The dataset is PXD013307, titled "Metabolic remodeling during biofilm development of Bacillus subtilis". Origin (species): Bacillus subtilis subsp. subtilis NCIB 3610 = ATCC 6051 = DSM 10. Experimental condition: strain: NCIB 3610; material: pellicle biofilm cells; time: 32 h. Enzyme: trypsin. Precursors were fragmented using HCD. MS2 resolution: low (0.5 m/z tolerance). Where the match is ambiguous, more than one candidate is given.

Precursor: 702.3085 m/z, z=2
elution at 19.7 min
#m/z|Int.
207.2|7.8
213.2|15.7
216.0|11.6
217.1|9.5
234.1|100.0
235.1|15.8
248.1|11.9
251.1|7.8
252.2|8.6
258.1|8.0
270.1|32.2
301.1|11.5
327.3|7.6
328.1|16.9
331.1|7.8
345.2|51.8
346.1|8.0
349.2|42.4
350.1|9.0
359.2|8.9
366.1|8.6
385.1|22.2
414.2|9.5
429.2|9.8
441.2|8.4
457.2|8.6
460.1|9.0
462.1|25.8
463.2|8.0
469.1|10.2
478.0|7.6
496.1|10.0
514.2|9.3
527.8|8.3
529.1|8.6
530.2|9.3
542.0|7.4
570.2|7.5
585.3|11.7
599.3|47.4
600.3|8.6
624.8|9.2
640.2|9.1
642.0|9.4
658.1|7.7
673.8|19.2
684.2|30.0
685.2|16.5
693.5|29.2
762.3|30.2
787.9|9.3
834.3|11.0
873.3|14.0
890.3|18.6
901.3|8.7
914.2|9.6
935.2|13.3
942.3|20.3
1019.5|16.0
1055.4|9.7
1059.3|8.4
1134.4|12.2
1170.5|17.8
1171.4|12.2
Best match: GPDDEQYHIDSK (very strong, 99%)
Modified residues: none
Monoisotopic mass: 1402.6001 Da
Share of listed intensity explained: 52%
Protein: Asparagine synthetase [glutamine-hydrolyzing] 2 (asnH, P42113)
Taxon: Bacillus subtilis
Order not shown by the fragments: P2-D3, S11-K12
Interpreted peaks: y_2 234.1, y_3 349.2, y_4 462.1, y_5 599.3, y_6 762.3, y_7 890.3, y_8 1019.5, y_9 1134.4, y_11++ 673.8, b_3 270.1, b_4 385.1, b_5 514.2, b_8 942.3, b_9 1055.4, b_10 1170.5, y_2-H2O 216.0, y_3-H2O 331.1, b_5-H2O 496.1, parent-H2O++ 693.5, y_3 isotope 350.1, y_4 isotope 463.2, y_5 isotope 600.3, b_10 isotope 1171.4